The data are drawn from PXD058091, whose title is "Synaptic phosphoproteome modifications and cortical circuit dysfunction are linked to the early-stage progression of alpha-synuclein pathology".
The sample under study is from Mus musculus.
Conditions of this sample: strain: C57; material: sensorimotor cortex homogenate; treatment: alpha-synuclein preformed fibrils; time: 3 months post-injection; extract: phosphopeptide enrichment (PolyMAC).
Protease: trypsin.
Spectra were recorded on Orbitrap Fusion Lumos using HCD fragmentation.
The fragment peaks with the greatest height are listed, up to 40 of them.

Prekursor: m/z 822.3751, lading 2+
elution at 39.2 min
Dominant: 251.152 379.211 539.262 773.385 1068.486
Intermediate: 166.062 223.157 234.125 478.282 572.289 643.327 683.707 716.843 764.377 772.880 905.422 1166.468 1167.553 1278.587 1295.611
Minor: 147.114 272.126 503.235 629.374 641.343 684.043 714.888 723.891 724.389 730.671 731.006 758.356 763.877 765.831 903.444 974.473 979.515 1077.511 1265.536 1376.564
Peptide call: LHQVYFDAPS(ph)C(cam)VK
ID confidence: 99%
Chemical formula: C71H107N18O23PS
Precursor error: +8.6 ppm
Cleavages seen: 8 of 12
From protein: Synaptophysin (Syp, Q62277)
Species: Mus musculus
Labelled peaks: 147.114: y1; 223.157: a2; 251.152: b2; 379.211: b3; 478.282: b4; 572.289: y5-H3PO4; 641.343: b5; 643.327: y6-H3PO4; 716.843: y12-H3PO4 2+; 758.356: y7-H3PO4; 765.831: y12 2+; 773.385: precursor-H3PO4 2+; 903.444: b7; 905.422: y8-H3PO4; 974.473: b8; 1068.486: y9-H3PO4; 1166.468: y9; 1167.553: y10-H3PO4; 1265.536: y10; 1295.611: y11-H3PO4; 1376.564: y11-NH3